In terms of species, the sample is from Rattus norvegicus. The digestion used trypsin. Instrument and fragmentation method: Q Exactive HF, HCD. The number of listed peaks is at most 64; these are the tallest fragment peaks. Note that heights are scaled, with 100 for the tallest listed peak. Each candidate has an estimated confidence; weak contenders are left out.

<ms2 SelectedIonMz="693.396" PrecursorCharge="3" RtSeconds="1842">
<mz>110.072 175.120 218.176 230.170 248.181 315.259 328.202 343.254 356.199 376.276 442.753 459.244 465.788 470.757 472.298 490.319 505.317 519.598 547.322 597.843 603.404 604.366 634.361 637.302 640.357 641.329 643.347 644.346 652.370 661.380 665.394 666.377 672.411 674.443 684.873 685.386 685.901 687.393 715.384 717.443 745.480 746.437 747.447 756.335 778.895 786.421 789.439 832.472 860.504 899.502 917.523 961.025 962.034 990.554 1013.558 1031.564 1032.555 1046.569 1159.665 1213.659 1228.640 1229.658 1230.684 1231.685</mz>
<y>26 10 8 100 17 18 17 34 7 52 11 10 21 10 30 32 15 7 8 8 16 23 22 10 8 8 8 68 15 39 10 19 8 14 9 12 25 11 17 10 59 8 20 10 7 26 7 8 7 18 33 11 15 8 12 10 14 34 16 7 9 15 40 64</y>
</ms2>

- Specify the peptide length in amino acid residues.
  Its length is 11 residues.

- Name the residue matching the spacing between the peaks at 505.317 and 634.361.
  Delta = 129.044; match: glutamate (E) (residue mass 129.043).

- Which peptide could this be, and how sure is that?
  {"[+229.1629]-K[+229.1629]DLDYTHLEEK[+229.1629]": "99%"}

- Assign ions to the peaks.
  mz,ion
376.276,y1
505.317,y2
634.361,y3
747.447,y4
442.753,y5²⁺
465.788,b4²⁺
547.322,b5²⁺
597.843,b6²⁺
666.377,b7²⁺
687.393,precursor-H2O³⁺
110.072,imm H
230.170,cleaved tag

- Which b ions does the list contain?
  b4, b5, b6 and b7.

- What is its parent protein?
  Early endosome antigen 1 (Eea1, A0A8I6AIN6), residues 461 to 471.

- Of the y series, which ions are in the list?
  y1, y2, y3, y4 and y5.